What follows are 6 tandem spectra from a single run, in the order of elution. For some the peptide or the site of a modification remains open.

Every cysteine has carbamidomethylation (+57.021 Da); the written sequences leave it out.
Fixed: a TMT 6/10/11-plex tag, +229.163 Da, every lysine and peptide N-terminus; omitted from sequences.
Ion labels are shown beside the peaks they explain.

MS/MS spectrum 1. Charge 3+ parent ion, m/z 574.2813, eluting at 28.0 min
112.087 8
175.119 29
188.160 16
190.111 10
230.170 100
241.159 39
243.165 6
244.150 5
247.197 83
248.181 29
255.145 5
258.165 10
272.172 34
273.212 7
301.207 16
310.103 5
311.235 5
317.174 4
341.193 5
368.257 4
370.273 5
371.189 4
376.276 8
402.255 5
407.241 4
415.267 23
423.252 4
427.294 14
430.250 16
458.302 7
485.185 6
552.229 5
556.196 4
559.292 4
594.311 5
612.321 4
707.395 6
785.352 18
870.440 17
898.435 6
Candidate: unidentified
Precursor neutral mass: 1719.822 Da

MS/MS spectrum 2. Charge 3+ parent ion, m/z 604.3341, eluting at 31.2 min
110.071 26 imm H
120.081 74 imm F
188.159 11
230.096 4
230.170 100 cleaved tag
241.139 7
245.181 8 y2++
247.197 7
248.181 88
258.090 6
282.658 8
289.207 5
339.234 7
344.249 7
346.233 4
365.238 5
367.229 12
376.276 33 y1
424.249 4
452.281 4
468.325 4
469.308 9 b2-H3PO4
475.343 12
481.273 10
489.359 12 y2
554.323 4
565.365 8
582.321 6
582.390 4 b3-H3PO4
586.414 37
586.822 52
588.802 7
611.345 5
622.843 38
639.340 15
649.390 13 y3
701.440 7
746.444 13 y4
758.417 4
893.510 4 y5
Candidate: RT(ph)IHTFPCLK (confidence 60%); else RTIHT(ph)FPCLK (confidence 30%)
The peaks do not settle the modification site.
From protein: Cerebellar degeneration-related protein 2-like (CDR2L, Q86X02)
Taxon: Homo sapiens
Precursor neutral mass: 1809.980 Da

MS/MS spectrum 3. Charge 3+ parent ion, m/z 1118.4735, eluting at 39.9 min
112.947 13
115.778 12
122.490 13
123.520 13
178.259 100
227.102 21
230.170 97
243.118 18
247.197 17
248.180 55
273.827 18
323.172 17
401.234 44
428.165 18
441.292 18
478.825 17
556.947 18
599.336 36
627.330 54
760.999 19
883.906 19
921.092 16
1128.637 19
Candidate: none found
Precursor neutral mass: 3352.399 Da

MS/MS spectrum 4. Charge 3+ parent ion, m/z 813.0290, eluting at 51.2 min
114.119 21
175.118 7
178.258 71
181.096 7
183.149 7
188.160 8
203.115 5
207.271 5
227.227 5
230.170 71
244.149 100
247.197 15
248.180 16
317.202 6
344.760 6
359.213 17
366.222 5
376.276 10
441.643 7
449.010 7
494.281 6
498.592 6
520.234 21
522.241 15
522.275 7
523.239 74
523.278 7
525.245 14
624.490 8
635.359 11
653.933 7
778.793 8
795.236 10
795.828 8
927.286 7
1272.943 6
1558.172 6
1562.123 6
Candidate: not identified
Precursor neutral mass: 2436.065 Da

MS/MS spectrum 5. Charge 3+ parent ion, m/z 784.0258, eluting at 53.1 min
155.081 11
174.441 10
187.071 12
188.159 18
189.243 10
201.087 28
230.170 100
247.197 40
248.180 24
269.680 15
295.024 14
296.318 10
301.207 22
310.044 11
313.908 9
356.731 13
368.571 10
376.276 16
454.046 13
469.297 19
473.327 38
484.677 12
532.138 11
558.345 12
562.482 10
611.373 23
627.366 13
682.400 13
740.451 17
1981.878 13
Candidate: no reliable match
Precursor neutral mass: 2349.056 Da

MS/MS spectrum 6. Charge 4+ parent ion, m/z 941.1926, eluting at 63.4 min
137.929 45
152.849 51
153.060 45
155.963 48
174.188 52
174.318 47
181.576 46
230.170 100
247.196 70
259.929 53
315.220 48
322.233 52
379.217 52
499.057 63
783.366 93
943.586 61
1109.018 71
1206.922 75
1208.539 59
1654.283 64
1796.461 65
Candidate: none found
Precursor neutral mass: 3760.741 Da

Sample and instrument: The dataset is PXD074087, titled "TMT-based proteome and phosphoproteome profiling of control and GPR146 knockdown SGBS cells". The sample was prepared from Homo sapiens. The study asks how the orphan receptor GPR146 shapes protein abundance and phosphorylation signalling in human SGBS preadipocytes. Control and GPR146 knockdown cells (three replicates each) were multiplexed with TMT6plex and analysed as total proteome input and as TiO2-enriched phosphopeptides, each fractionated by high-pH reversed phase. Recorded for this sample: strain: SGBS; material: preadipocyte cells; extract: TiO2-enriched phosphopeptides; multiplexed conditions: control and GPR146 knockdown, 3 replicates each. Proteolytic enzyme: trypsin. Instrument = Orbitrap Fusion Lumos; fragmentation = HCD.